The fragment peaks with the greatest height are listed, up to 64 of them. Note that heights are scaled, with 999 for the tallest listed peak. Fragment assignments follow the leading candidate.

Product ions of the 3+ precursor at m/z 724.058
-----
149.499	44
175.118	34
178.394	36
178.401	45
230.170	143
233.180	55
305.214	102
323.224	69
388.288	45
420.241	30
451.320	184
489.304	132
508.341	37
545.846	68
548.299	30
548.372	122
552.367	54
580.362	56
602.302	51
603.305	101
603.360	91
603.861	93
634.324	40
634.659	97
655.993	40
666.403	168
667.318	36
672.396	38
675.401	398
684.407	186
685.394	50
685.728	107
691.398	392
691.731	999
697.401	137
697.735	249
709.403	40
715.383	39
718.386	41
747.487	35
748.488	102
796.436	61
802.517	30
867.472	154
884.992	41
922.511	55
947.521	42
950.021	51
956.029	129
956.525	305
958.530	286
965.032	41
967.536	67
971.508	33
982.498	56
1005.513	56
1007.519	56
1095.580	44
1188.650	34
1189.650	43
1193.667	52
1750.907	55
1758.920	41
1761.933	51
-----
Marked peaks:
451.320 → y(1) +K[TMTpro]
580.362 → y(2) +E
709.403 → y(3) +E
796.436 → y(4) +S
867.472 → y(5) +A
982.498 → y(6) +D
1095.580 → y(7) +I
548.299 → y(7)^2
1188.650 → b(5)
489.304 → b(4)-98^2
545.846 → b(5)-98^2
603.360 → b(6)-98^2
691.398 → precursor-98^3
718.386 → precursor-17^3
305.214 → whole tag
603.861 → b(6)-98^2 iso1
1189.650 → b(5) iso1
Top hit: [TMTpro]-GK[TMTpro]NS[Phospho]IDASEEK[TMTpro] [confident]
Theoretical neutral mass: 2169.1500 Da
Explained intensity: 25%
Backbone bonds with an ion: 7 of 10
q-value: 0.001
Protein: Lymphoid-specific helicase (HELLS, Q9NRZ9)
Residues: 112-122
Neutral mass: 2169.152 Da
Order not fixed by the main ion series: G1-S4

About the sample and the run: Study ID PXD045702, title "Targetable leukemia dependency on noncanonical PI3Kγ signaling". Material from Homo sapiens was analysed. Conditions of this sample: extract: phosphopeptide enrichment (Fe-NTA). Proteins were cut into peptides with trypsin. Mass spectrometer: Orbitrap Fusion Lumos. Fragmentation method: HCD.